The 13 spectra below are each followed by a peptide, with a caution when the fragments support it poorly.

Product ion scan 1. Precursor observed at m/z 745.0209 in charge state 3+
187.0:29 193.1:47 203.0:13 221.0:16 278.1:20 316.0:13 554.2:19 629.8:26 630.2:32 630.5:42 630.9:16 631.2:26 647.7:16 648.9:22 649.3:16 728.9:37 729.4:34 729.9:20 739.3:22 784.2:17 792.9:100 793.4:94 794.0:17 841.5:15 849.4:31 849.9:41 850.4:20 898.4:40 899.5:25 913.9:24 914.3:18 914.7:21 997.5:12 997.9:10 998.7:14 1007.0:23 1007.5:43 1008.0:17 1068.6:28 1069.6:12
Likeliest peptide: GYGEELGASDSVAVGTADHNRK, probability 99%
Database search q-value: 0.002
Measured neutral mass: 2232.041 Da
Assigned peaks:
792.9,y16++
193.1,a2
1007.5,y20++
849.9,y17++
898.4,y8
728.9,y14++
1068.6,y10
899.5,y8 iso1
913.9,y18++
739.3,prec-H2O+++
278.1,b3
554.2,y4
649.3,b6
221.0,b2
841.5,y7
203.0,b2-H2O
997.5,y9
1069.6,y10 iso1

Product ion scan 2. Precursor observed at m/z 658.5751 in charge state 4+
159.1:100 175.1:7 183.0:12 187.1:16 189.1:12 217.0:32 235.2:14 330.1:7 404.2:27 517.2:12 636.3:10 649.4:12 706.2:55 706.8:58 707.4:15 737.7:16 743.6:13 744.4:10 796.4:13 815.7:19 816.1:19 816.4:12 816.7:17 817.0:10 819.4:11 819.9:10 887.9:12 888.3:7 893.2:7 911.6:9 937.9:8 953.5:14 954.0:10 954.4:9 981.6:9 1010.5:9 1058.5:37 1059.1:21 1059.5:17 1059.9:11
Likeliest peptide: SVSELPIMHQDWLNGKEFK[+57.0215]C[+57.0215]R, probability 55%; alternatively SVSELPIMHQDWLNGKE[+57.0215]FKC[+57.0215]R, probability 15%; alternatively another sequence or form, probability 30%
Same sequence; the site is what is uncertain.
Measured neutral mass: 2630.271 Da
Assigned peaks for the leading candidate:
159.1,imm(W)
706.2,y16+++
1058.5,y16++
816.1,y19+++
187.1,b2
953.5,y14++
796.4,y5
649.4,y4-H2O
887.9,y13++
819.4,y12++
636.3,y14+++
1010.5,y15++
981.6,y7
175.1,y1

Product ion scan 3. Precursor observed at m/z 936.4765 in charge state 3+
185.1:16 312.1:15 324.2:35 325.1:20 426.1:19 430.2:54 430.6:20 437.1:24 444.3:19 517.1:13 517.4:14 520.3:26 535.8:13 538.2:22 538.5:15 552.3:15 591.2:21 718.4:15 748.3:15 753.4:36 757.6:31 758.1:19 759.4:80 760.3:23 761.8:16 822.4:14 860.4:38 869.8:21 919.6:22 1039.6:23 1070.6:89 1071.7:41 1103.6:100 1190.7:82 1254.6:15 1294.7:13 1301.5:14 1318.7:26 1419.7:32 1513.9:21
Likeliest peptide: AGEYVN[+0.9840]AIGAYLAPSGTTPLTPATQSQK, probability 50%; alternatively another sequence or form, probability 50%
Measured neutral mass: 2806.408 Da
Assigned peaks:
1070.6,y10
759.4,y7
1071.7,y10 iso1
860.4,y8
757.6,y15++
520.3,b5
760.3,y7 iso1
919.6,a10
1513.9,y15
869.8,b18++
591.2,y5
1254.6,y12-H2O
748.3,y15-H2O++
1294.7,b13
535.8,y10++

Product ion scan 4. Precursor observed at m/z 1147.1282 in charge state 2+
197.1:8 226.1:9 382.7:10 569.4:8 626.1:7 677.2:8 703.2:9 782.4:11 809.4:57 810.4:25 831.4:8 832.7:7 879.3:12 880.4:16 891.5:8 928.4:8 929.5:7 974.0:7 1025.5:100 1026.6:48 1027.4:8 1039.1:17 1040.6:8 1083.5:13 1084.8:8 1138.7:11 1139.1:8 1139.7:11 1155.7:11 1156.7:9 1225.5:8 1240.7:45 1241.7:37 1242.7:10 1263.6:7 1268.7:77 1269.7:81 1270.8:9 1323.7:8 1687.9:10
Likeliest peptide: GRPK[+57.0215]APQVYTIPPPKEQMAK, probability 35%; alternatively another sequence or form, probability 65%
Measured neutral mass: 2292.242 Da
Assigned peaks:
1025.5,y9
1268.7,b11
1026.6,y9 iso1
1240.7,a11
1155.7,b10
1687.9,b15
1156.7,b10 iso1
1040.6,y18++
197.1,b2-NH3
831.4,y7
928.4,y8
891.5,b8
626.1,b11-H2O++

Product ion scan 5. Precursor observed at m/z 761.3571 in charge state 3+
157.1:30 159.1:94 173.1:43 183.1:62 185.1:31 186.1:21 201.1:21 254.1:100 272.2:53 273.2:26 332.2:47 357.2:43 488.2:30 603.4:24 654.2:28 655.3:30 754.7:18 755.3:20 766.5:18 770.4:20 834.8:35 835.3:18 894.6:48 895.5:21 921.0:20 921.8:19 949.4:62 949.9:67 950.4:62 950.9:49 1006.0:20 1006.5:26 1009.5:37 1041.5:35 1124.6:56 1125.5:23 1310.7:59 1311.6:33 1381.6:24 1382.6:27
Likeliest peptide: LSAIGGDEGTAWDDGAYDGVK[+57.0215]K, probability 60%; alternatively LSAIGGDEGTAWDDGAYDGVKK[+57.0215], probability 15%; alternatively another sequence or form, probability 25%
Same sequence; the site is what is uncertain.
Measured neutral mass: 2281.049 Da
Assigned peaks for the leading candidate:
159.1,imm(W)
949.4,y18++
1310.7,y11
1124.6,y10
272.2,b3
894.6,y8
332.2,y2
173.1,a2
1009.5,y9
834.8,y15++
1041.5,y20++
1311.6,y11 iso1
488.2,y4
1381.6,y12
603.4,y5
1125.5,y10 iso1
201.1,b2
895.5,y8 iso1
1006.0,y19++
770.4,y14++
921.0,y17++
766.5,y6

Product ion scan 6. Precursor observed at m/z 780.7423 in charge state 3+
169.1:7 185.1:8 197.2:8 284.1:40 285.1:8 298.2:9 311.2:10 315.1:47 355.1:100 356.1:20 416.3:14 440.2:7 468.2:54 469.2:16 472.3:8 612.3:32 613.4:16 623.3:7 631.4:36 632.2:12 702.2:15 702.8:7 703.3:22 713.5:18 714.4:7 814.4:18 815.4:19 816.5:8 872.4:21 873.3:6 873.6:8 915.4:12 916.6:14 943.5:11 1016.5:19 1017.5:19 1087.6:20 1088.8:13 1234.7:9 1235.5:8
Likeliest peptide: [+26.0157]-AGEALYALGAYFATTTTPVTPAK, probability 90%
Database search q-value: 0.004
Measured neutral mass: 2339.205 Da
Assigned peaks:
355.1,b4
468.2,b5
315.1,y3
284.1,b3
631.4,b6
612.3,y6
872.4,b9
1087.6,y11
356.1,b4 iso1
1016.5,y10
815.4,b8
814.4,y8
713.5,b14++ or y7
469.2,b5 iso1
613.4,y6 iso1
702.2,b7
416.3,y4
1088.8,y11 iso1
915.4,y9
632.2,b6 iso1
943.5,b10
1234.7,y12
298.2,y3-NH3
816.5,b8 iso1
472.3,b10++
440.2,a5
873.3,b9 iso1

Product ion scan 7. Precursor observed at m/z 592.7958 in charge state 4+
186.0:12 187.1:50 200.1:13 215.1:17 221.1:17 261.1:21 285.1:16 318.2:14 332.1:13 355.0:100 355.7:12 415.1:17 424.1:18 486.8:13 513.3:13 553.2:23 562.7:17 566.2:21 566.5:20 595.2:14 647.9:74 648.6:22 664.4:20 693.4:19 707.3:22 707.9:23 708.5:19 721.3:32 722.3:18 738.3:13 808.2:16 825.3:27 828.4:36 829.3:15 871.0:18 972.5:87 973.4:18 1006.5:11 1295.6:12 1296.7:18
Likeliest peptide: [+57.0215]-IVKDFREYADFVFQEYGGK, probability 35%; alternatively IVK[+57.0215]DFREYADFVFQEYGGK, probability 20%; alternatively IVKD[+57.0215]FREYADFVFQEYGGK, probability 5%; alternatively another sequence or form, probability 40%
Same sequence; the site is what is uncertain.
Measured neutral mass: 2367.154 Da
Assigned peaks for the leading candidate:
647.9,b10++
187.1,y2-NH3
828.4,y7
721.3,b11++
553.2,y5
261.1,y3
664.4,y6-NH3
424.1,y4
829.3,y7 iso1
595.2,y10++
513.3,b4

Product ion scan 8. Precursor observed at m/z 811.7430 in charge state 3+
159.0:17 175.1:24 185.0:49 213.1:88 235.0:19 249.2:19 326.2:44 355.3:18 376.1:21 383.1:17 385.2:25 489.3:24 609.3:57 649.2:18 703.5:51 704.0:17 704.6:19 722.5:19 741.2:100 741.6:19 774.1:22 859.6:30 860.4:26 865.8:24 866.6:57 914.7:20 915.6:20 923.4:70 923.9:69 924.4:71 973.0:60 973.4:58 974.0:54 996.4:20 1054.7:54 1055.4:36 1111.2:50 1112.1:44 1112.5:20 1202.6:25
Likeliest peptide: LVLYVN[+0.9840]GNKNDGGNDHISLYAR, probability 70%; alternatively LVLYVNGN[+0.9840]KNDGGNDHISLYAR, probability 10%; alternatively LVLYVNGNKN[+0.9840]DGGNDHISLYAR, probability 5%; alternatively another sequence or form, probability 15%
Same sequence; the site is what is uncertain.
Measured neutral mass: 2432.207 Da
Assigned peaks for the leading candidate:
741.2,y20+++
213.1,b2
923.4,y17++
973.0,y18++
609.3,y5
1054.7,y19++
703.5,y19+++ or b6
1111.2,y20++
185.0,a2
326.2,b3
859.6,y7
1202.6,y11
175.1,y1
865.8,y16++
489.3,b4
774.1,y21+++
722.5,y6
649.2,y18+++

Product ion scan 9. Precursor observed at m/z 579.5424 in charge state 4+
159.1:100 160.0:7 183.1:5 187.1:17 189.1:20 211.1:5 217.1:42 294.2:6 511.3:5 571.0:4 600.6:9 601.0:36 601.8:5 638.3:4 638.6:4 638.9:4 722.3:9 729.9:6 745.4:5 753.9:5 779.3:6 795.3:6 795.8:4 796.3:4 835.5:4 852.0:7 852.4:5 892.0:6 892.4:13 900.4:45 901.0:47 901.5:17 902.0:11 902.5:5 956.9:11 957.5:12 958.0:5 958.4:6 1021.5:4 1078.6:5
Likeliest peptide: SVSELPIMH[+57.0215]QDWLNGKEFK, probability 30%; alternatively SVSELPIMHQDWLNGK[+57.0215]EFK, probability 20%; alternatively SVSELPIMHQD[+57.0215]WLNGKEFK, probability 10%; alternatively SVSELPIMHQDWLNGKE[+57.0215]FK, probability 10%; alternatively another sequence or form, probability 30%
Same sequence; the site is what is uncertain.
Measured neutral mass: 2314.140 Da
Assigned peaks for the leading candidate:
159.1,imm(W)
900.4,y14++
601.0,y14+++
187.1,b2
957.5,y15++
722.3,y6
852.0,y13++
294.2,y2
795.3,y12++
729.9,y11++
511.3,y8++
835.5,y7

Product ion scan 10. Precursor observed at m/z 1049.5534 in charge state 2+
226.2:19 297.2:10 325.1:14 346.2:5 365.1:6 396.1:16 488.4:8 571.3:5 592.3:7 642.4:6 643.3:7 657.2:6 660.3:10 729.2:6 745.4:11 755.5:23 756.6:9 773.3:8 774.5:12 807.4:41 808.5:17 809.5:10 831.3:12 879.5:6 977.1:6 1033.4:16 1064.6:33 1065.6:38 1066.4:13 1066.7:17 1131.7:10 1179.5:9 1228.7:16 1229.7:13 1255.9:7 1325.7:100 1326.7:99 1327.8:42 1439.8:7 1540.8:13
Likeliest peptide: APQVYTIPPPK[+57.0215]EQMAKDK, probability 25%; alternatively APQVYTIPPPKE[+57.0215]QMAKDK, probability 5%; alternatively another sequence or form, probability 70%
Same sequence; the site is what is uncertain.
Measured neutral mass: 2097.092 Da
Assigned peaks for the leading candidate:
1325.7,y11
1326.7,y11 iso1
1064.6,b10
755.5,b7-H2O
1228.7,y10
396.1,b4
1229.7,y10 iso1
745.4,a7
297.2,b3
660.3,b6
1131.7,y9
756.6,b7-H2O iso1
773.3,b7
643.3,b6-NH3
592.3,y5
642.4,b6-H2O

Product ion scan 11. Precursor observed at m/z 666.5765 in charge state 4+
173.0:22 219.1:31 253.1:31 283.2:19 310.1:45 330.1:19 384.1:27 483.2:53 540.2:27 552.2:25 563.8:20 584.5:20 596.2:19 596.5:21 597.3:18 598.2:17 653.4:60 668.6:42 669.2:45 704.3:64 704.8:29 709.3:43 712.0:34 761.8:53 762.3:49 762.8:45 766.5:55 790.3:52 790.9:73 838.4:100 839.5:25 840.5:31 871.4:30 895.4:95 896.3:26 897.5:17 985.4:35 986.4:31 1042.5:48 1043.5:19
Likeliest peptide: DHMVLLEFVTAAGITH[+57.0215]GM[+15.9949]DELYK, probability 60%; alternatively DHMVLLEFVTAAGITHGM[+15.9949]D[+57.0215]ELYK, probability 5%; alternatively another sequence or form, probability 35%
Same sequence; the site is what is uncertain.
Measured neutral mass: 2662.277 Da
Assigned peaks for the leading candidate:
838.4,b7
704.3,y12++
483.2,b4
790.3,y14++
669.2,y11++
310.1,y2
709.3,b6
985.4,b8
253.1,b2
871.4,y7
384.1,b3
552.2,y4
839.5,b7 iso1
596.2,b5

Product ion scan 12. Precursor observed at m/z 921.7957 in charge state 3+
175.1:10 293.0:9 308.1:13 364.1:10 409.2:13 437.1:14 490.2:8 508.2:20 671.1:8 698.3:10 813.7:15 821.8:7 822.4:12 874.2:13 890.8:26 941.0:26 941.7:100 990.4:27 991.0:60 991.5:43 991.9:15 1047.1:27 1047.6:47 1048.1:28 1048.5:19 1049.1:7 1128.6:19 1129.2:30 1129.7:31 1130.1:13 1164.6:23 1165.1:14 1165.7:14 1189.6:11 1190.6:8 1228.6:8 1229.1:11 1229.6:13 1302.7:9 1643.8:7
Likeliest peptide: SGYEAYLVTHNLLISH[+57.0215]AEAVEAYR, probability 40%; alternatively SGYEAYLVTHNLLISHAEAVE[+57.0215]AYR, probability 15%; alternatively SGYEAYLVTHNLLISHAE[+57.0215]AVEAYR, probability 15%; alternatively another sequence or form, probability 30%
Same sequence; the site is what is uncertain.
Measured neutral mass: 2762.365 Da
Assigned peaks for the leading candidate:
991.0,y17++
1047.1,y18++
941.0,y16++
890.8,y15++
1164.6,y20++
508.2,b5
1128.6,y19++
437.1,b4
409.2,y3
308.1,b3
1189.6,y10
175.1,y1
698.3,y18+++
1302.7,y11
490.2,b5-H2O
1190.6,y10 iso1
1228.6,y21++
671.1,b6
821.8,y14++
1643.8,b15-H2O

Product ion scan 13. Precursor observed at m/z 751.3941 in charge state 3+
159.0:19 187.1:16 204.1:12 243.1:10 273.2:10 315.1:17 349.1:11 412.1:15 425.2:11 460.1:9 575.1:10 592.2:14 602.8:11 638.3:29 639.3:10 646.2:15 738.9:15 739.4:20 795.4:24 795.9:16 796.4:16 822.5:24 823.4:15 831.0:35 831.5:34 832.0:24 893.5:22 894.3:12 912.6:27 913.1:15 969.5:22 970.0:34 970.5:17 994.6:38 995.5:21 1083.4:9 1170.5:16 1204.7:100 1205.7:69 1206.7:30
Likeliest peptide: N[+0.9840]AQNYAIGSKPLTAALNVYSR, probability 90%
Measured neutral mass: 2251.160 Da
Assigned peaks:
1204.7,y11
1205.7,y11 iso1
994.6,y9
831.0,y16++
970.0,y18++
638.3,y5
912.6,y17++
795.4,y15++
822.5,y7
893.5,y8
995.5,y9 iso1
739.4,y14++
159.0,a2
315.1,b3
187.1,b2
823.4,y7 iso1
412.1,b4-NH3
646.2,b6-NH3
592.2,b5
894.3,y8 iso1
425.2,y3
602.8,y11++
575.1,b5-NH3
639.3,y5 iso1

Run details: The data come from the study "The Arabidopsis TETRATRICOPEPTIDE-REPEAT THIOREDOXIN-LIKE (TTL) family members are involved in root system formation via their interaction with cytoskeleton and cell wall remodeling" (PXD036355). The material is from Arabidopsis thaliana. The study examines how TTL3 and related TTL family members in Arabidopsis control lateral root formation, brassinosteroid response and cell wall properties. For proteomics, TTL3-GFP complexes were immunoprecipitated from seedlings and compared with free GFP controls to identify interacting proteins. The proteins had been digested by trypsin. The instrument used was Orbitrap Fusion. Expect fragment mass errors of up to 0.5 m/z.